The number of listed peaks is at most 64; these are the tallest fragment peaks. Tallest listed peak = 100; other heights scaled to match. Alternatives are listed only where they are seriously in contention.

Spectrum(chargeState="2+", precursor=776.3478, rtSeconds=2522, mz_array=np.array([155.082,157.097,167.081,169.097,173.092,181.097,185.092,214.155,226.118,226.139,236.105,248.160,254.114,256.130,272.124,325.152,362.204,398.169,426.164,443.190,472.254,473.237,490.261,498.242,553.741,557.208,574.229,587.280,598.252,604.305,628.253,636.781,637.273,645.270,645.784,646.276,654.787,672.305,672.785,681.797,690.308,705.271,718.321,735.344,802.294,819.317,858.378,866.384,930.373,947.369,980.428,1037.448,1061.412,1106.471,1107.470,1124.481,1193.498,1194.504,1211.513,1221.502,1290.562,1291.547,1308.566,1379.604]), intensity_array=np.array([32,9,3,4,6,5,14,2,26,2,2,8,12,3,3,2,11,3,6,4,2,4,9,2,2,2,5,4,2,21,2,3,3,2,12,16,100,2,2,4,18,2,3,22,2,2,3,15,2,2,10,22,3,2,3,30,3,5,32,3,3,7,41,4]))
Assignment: ATAPSSGNMMNQNTK (almost certain)
PTMs: none | Chemical formula: C60H102N20O24S2 | Mass error: -0.4 ppm | Backbone bonds with an ion: 12 of 14 | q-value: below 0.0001 | Taxon: Aquifex aeolicus | Neutral mass: 1550.681 Da
Matched peaks: y12^2 at 654.79, y12 at 1308.57, b2-H2O at 155.08, y11 at 1211.51, y10 at 1124.48, b3-H2O at 226.12, y6 at 735.34, y9 at 1037.45, y5 at 604.31, y13^2 at 690.31, y12-NH3^2 at 646.28, y7 at 866.38, int(PS) at 185.09, y12-H2O^2 at 645.78, int(PSS-H2O) at 254.11, y3 at 362.20, y8 at 980.43, y4 at 490.26, int(PS-CO) at 157.10, y2 at 248.16, y12-NH3 at 1291.55, b2 at 173.09, int(PSSGNM) at 574.23, y13 at 1379.60, y4-NH3 at 473.24, int(PSSGN) at 443.19, int(AP) at 169.10, y13-NH3^2 at 681.80, y5-NH3 at 587.28, int(APS) at 256.13, y12-H2O at 1290.56, y11-H2O at 1193.50, int(PS-H2O) at 167.08, y10-H2O 13C at 1107.47, y6-NH3 at 718.32, int(PSS) at 272.12, y10-H2O^2 at 553.74, y10-H2O at 1106.47, y4-H2O at 472.25, b10-H2O at 930.37

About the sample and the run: The sample derives from Aquifex aeolicus. Recorded for this sample: strain: VF5; material: cells; medium: SME mineral medium with thiosulfate under H2/CO2; time: late exponential phase; extract: total protein extract (5% SDS), S-Trap digestion. The enzyme used for digestion was trypsin. Fragmentation: HCD; instrument: Q Exactive.